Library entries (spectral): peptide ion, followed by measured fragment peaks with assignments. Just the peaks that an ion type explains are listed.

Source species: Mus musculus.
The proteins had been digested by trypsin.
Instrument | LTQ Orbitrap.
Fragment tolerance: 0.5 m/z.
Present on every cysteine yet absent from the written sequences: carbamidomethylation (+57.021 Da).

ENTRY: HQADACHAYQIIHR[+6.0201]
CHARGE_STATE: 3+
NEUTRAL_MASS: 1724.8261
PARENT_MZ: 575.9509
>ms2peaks
318.16/8 "y2+"
410.63/23 "b7++"
431.31/9 "y3+"
446.22/38 "b8++"
452.11/12 "b4+"
522.37/13 "y8++"
527.82/14 "b9++"
544.26/15 "y4+"
591.84/20 "b10++"
637.96/46 "y10++"
648.32/17 "b11++"
672.33/17 "y5+"
673.32/4 "y5+ isotope"
683.03/12 "b6+"
695.44/10 "y11++"
704.76/7 "b12++"
730.97/100 "y12++"
773.24/12 "b13++"
794.71/34 "y13++"
820.08/4 "b7+"
835.36/36 "y6+"
836.33/11 "y6+ isotope"
906.34/18 "y7+"
907.44/5 "y7+ isotope"
$$$$
Certainty: 0.99

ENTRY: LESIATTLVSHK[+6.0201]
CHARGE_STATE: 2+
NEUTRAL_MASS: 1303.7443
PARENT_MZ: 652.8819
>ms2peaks
312.22/11 "b3-H2O+"
330.29/8 "b3+"
377.19/15 "y3+"
458.30/10 "y4-H2O+"
476.27/17 "y4+"
531.54/53 "y10++"
589.43/11 "y5+"
596.42/9 "y11++"
643.52/100 "p-H2O++"
690.43/16 "y6+"
773.29/8 "y7-H2O+"
791.45/57 "y7+"
792.35/8 "y7+ isotope"
844.50/10 "y8-H2O+"
862.44/62 "y8+"
1062.40/27 "y10+"
1134.51/9 "b11-H2O+"
$$$$
Certainty: 0.99

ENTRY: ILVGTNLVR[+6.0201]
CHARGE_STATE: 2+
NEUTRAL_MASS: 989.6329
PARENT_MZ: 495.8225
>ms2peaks
181.17/3 "y1+"
199.21/12 "a2+"
227.18/23 "b2+"
280.19/5 "y2+"
326.24/5 "b3+"
373.78/13 "y7-H2O++"
382.87/14 "y7++"
439.49/3 "y8++"
484.46/4 "b5+"
486.75/52 "p-H2O++"
507.47/3 "y4+"
608.45/5 "y5+"
665.36/41 "y6+"
711.48/3 "b7+"
764.49/100 "y7+"
810.53/4 "b8+"
877.62/2 "y8+"
$$$$
Certainty: 0.99